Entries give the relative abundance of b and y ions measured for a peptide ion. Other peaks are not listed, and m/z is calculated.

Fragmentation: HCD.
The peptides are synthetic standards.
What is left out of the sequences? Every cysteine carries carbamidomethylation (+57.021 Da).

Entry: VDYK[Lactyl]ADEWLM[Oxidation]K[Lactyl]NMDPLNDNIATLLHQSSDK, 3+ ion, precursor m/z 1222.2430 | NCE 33
701.321   1000 "y6"
1099.574   920 "y10"
814.405   724 "y7"
1028.537   557 "y9"
1765.908   519 "y16"
564.262   467 "y5"
883.458   433 "y16++"
927.489   386 "y8"
436.204   296 "y4"
1441.728   270 "y13"
1326.701   269 "y12"
578.282   265 "b4"
215.103   209 "b2"
1555.771   205 "y14"
147.113   174 "y1"
1079.468   160 "b8"
1192.552   159 "b9"
550.291   147 "y10++"
940.971   140 "y17++"
1759.808   128 "b29++"
893.389   123 "b7"
1006.491   111 "y18++"
764.346   87 "b6"
1212.658   85 "y11"
1163.571   84 "y20++"
378.166   81 "b3"
1880.935   80 "y17"
1063.513   77 "y19++"
778.389   75 "y14++"
721.368   72 "y13++"
407.706   68 "y7++"

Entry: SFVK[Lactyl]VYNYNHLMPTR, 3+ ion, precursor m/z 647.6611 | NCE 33
235.108   1000 "b2"
175.119   926 "y1"
373.219   728 "y3"
504.260   680 "y4"
654.811   639 "y10++"
704.346   592 "y11++"
1145.552   470 "y9"
1308.615   447 "y10"
617.344   381 "y5"
754.403   338 "y6"
1031.509   308 "y8"
868.446   300 "y7"
804.404   299 "y12++"
573.280   276 "y9++"
1407.684   206 "y11"
377.705   125 "y6++"
534.292   107 "b4"

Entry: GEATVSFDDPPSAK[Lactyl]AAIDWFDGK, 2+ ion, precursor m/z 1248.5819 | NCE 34
466.230   1000 "y4"
767.336   960 "y6"
187.071   790 "b2"
652.309   632 "y5"
1574.785   630 "y14"
258.108   629 "b3"
204.134   579 "y2"
359.156   550 "b4"
319.161   536 "y3"
951.457   411 "y8"
147.113   356 "y1"
880.420   348 "y7"
458.225   271 "b5"

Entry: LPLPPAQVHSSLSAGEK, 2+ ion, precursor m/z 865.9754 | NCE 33
704.365   1000 "y14++"
211.144   323 "b2"
1407.723   225 "y14"
1310.670   197 "y13"
915.453   168 "y9"
655.839   115 "y13++"
778.394   89 "y8"
147.113   81 "y1"
333.177   74 "y3"
1014.521   62 "y10"
324.228   57 "b3"
491.246   54 "y5"
1213.617   52 "y12"
1520.807   44 "y15"
421.281   43 "b4"
691.362   33 "y7"
404.214   33 "y4"
276.155   27 "y2"
607.312   27 "y12++"
1142.580   25 "y11"
816.498   20 "b8"

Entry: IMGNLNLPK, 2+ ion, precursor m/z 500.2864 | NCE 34
755.441   1000 "y7"
886.482   633 "y8"
244.166   619 "y2"
147.113   208 "y1"
357.250   189 "y3"
643.323   185 "b6"
245.132   148 "b2"
471.293   112 "y4"
584.377   67 "y5"
698.420   25 "y6"

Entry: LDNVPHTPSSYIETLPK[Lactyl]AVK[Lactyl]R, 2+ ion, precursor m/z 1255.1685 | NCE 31
1034.557   1000 "y17++"
1732.948   538 "y14"
777.389   474 "b7"
842.509   323 "y6"
343.161   242 "b3"
1141.113   172 "y19++"
676.341   146 "b6"
175.119   105 "y1"
1185.684   98 "y9"
442.230   90 "b4"
1833.996   75 "y15"
1056.641   68 "y8"
474.303   58 "y3"
955.594   57 "y7"
1461.831   50 "y11"
545.341   49 "y4"
1211.569   48 "b11"
1971.055   48 "y16"
375.235   42 "y2"
1667.828   35 "b15"
1084.092   33 "y18++"
986.031   30 "y16++"
1548.863   28 "y12"
539.282   23 "b5"
1198.626   22 "y20++"
229.118   22 "b2"
1635.895   17 "y13"
1298.768   17 "y10"
1018.520   15 "b18++"
1048.506   14 "b10"
917.501   13 "y15++"
874.442   13 "b8"
961.474   13 "b9"
1324.653   10 "b12"
745.457   9 "y5"
1453.696   8 "b13"
1168.113   5 "b20++"
1554.743   3 "b14"
1964.996   3 "b17"
866.978   2 "y14++"

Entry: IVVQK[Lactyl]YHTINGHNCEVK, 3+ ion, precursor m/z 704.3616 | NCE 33
213.160   1000 "b2"
246.181   162 "y2"
147.113   112 "y1"
843.378   89 "y7"
312.228   59 "b3"
836.399   50 "y13++"
375.224   42 "y3"
1041.573   23 "b8"
422.193   20 "y7++"
900.428   18 "y14++"
440.287   16 "b4"
640.403   10 "b5"
1268.700   10 "b10"
933.452   9 "b15++"
949.963   7 "y15++"
1325.721   6 "b11"

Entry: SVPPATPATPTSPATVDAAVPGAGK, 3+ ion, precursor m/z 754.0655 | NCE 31
429.246   1000 "y5"
147.113   568 "y1"
884.484   468 "y10"
785.415   381 "y9"
528.314   379 "y6"
187.108   333 "b2"
599.351   247 "y7"
300.179   232 "y7++"
553.298   196 "b6"
670.388   194 "y8"
284.160   167 "b3"
985.531   155 "y11"
332.193   152 "y4"
204.134   149 "y2"
719.880   72 "y16++"
275.171   70 "y3"
442.745   69 "y10++"
1153.621   61 "y13"
854.449   57 "y19++"
577.314   52 "y13++"
822.436   49 "b9"
1056.568   32 "y12"
528.788   31 "y12++"
166.600   29 "y4++"
1204.621   26 "b13"
1240.653   9 "y14"